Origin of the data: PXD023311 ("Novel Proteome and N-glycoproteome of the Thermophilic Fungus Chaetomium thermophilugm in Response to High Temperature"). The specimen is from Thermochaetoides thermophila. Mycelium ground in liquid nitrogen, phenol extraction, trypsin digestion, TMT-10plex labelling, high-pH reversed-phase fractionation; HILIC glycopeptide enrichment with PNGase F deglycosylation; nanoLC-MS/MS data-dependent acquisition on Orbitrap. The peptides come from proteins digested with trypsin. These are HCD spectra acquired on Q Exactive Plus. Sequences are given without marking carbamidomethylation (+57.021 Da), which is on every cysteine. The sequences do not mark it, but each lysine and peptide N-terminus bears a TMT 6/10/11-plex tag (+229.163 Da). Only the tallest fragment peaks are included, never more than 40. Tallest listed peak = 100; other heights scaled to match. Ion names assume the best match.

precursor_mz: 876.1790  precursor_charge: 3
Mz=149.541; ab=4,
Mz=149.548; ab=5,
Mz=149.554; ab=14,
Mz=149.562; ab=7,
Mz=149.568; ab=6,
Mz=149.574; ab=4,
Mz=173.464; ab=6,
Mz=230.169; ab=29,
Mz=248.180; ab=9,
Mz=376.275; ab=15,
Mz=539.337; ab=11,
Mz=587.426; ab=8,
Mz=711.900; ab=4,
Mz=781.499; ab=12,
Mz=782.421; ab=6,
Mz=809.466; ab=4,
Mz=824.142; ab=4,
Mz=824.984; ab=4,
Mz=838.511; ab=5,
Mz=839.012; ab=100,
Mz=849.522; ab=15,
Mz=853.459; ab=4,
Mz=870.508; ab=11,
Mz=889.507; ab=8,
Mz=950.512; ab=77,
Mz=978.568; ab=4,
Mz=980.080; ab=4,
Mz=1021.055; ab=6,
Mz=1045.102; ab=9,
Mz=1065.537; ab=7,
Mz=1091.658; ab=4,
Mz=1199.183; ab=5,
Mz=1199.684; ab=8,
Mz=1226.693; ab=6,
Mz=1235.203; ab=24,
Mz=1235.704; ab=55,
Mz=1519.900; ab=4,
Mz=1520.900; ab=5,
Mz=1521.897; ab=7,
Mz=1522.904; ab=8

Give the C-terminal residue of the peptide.
K (lysine).

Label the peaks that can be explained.
376.28 = y1 | 539.34 = y2 | 782.42 = y4 | 853.46 = y5 | 950.51 = y6 | 1065.54 = y7 | 711.90 = y8^2 | 824.98 = y10^2 | 889.51 = y11^2 | 587.43 = b1 | 849.52 = b3 | 978.57 = b4 | 781.50 = b7^2 | 839.01 = b8^2 | 980.08 = b11^2 | 870.51 = precursor-NH3^3 | 230.17 = whole tag

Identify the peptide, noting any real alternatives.
KFDELLKDPANEYK
Posterior probability: 99%
Runners-up: -

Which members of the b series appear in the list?
b1, b3, b4, b7, b8 and b11.

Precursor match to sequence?
Theoretical m/z = 876.1803, thus error = -1.4 ppm.

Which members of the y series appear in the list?
y1, y2, y4, y5, y6, y7, y8, y10 and y11.

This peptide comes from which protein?
trimethyllysine dioxygenase (CTHT_0067480, G0SGT3, Chaetomium thermophilum), residues 408 to 421.